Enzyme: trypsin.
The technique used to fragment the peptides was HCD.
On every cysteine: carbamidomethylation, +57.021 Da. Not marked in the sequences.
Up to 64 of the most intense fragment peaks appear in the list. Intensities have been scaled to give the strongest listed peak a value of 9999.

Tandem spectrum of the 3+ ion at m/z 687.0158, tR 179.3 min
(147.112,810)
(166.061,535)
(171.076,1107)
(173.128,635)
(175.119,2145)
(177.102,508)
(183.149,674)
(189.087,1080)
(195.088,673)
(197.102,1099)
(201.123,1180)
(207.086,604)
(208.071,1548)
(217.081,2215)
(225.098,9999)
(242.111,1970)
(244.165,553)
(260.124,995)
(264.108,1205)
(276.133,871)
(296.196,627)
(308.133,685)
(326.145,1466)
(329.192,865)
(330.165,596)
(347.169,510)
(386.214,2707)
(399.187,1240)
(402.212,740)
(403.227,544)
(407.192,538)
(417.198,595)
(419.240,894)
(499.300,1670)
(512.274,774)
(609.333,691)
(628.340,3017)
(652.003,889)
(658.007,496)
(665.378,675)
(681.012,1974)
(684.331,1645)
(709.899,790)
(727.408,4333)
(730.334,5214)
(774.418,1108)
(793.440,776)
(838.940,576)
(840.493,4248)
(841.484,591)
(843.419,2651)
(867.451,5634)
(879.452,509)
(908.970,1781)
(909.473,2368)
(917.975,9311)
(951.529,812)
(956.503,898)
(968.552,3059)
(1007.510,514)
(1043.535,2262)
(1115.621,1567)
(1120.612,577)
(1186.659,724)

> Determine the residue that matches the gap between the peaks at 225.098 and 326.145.
The gap amounts to 101.047; the matching residue is threonine (T) at residue mass 101.048.

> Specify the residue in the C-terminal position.
Arginine, written R.

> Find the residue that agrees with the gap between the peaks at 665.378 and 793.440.
Delta = 128.062; match: glutamine (Q) (residue mass 128.059).

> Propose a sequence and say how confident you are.
SHTGEEAARDIVQFVPFR
Match confidence: very strong
Competing matches: none in contention

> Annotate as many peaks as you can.
175.12 is y1, 197.10 is a2, 207.09 is b2-18, 225.10 is b2, 276.13 is internal QF, 308.13 is b3-18, 326.15 is b3, 402.21 is y3-17, 419.24 is y3, 658.01 is y17^3, 665.38 is y5, 681.01 is prec-18^3, 709.90 is y12^2, 774.42 is y13^2, 793.44 is y6, 838.94 is y14^2, 867.45 is y15^2, 908.97 is y16-18^2, 909.47 is y16-18^2+i, 917.98 is y16^2, 1120.61 is y9